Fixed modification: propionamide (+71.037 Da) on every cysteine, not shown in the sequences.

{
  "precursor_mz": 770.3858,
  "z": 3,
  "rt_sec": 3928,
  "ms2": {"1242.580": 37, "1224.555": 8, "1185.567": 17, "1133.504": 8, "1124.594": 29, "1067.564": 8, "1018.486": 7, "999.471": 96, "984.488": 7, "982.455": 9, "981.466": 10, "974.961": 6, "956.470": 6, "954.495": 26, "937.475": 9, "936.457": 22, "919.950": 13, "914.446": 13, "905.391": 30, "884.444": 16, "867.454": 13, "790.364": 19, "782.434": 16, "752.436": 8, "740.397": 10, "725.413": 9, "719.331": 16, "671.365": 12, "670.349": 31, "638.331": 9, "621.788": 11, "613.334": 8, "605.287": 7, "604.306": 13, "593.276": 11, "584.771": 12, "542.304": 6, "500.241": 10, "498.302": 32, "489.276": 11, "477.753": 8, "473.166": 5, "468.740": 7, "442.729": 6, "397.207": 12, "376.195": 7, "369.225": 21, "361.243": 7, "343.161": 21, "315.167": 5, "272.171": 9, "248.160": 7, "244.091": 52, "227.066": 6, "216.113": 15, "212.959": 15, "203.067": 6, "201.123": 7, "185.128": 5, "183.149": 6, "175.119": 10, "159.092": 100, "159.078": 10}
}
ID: DQVKPIADSLGWN[Deamidated]DVGDHLTK (prob. 99%)
Chemical formula: C101H157N27O35
Error: +0.9 ppm
Intensity explained: 68%
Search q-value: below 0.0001
Source protein: Glutamyl aminopeptidase (ENPEP, Q32LQ0)
Taxon: Bos taurus
Precursor neutral mass: 2308.136 Da
Identified fragments: Imm-W 159.092, internal IA 185.128, internal SL 201.123, internal DS 203.067, b2-NH3 227.066, b2 244.091, y2 248.160, a3 315.167, b3 343.161, y3 361.243, internal PIAD 397.207, y8++ 442.729, b9-H2O++ 468.740, b9++ 477.753, y4 498.302, y9++ 500.241, y10-NH3++ 584.771, y10++ 593.276, y5 613.334, y11++ 621.788, y6 670.349, b7 752.436, b8 867.454, y8 884.444, y17++ 919.950, b9-NH3 937.475, b9 954.495, b18++ 974.961, y9-H2O 981.466, y9-NH3 982.455, y9 999.471, b10 1067.564, b11 1124.594, y10 1185.567, y11-H2O 1224.555, y11 1242.580

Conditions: The sample was prepared from Bos taurus. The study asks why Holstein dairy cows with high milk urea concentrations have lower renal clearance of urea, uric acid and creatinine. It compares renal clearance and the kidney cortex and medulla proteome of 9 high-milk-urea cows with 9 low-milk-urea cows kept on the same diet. Sample conditions: strain: German Holstein; material: kidney cortex and medulla; medium: total mixed ration, 15% crude protein. Protein cleavage by trypsin. Acquisition was done on Q Exactive HF.